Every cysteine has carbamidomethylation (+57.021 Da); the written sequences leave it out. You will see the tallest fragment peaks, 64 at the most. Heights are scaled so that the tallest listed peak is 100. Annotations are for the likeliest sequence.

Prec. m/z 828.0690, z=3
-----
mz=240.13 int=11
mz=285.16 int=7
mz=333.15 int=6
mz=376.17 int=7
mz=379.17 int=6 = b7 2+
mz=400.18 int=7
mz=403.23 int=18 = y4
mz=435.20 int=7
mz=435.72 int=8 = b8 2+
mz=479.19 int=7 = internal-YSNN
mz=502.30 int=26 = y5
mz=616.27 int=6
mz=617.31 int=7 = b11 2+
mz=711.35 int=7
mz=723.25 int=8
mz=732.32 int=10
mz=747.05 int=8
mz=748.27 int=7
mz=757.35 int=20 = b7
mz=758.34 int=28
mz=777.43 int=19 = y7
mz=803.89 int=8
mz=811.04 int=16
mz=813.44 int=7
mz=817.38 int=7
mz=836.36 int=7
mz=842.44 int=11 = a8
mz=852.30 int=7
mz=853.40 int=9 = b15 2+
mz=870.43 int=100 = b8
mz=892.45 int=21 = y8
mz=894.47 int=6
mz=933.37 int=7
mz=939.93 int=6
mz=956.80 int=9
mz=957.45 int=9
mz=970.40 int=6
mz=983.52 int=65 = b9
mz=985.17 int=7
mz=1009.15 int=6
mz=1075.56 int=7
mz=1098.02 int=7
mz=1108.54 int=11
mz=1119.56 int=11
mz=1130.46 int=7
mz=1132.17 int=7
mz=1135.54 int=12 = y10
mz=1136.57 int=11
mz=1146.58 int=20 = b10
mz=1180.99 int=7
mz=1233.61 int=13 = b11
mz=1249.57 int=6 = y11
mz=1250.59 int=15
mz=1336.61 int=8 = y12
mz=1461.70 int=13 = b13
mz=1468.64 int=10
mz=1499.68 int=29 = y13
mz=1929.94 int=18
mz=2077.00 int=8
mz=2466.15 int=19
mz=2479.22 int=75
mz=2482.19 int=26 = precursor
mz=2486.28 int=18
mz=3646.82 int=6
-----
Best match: TSRPEN(deam)AIIYSNNEDFQVGQAK (prob. 90%)
Chemical formula: C106H164N30O39 | Calculated mass: 2481.1772 Da | Precursor error: +3.2 ppm | Bond coverage: 11 of 21 | Organism: Mus musculus | Neutral mass: 2481.185 Da | Order taken from the database: T1-A7, F16-Q17, G19-K22

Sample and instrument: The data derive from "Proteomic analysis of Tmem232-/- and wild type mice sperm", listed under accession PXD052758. Sample origin: Mus musculus. Proteolysis was carried out with trypsin. What were the spectra measured on? timsTOF Pro. Fragment m/z values are singly charged equivalents where a charge could be assigned, and as recorded otherwise.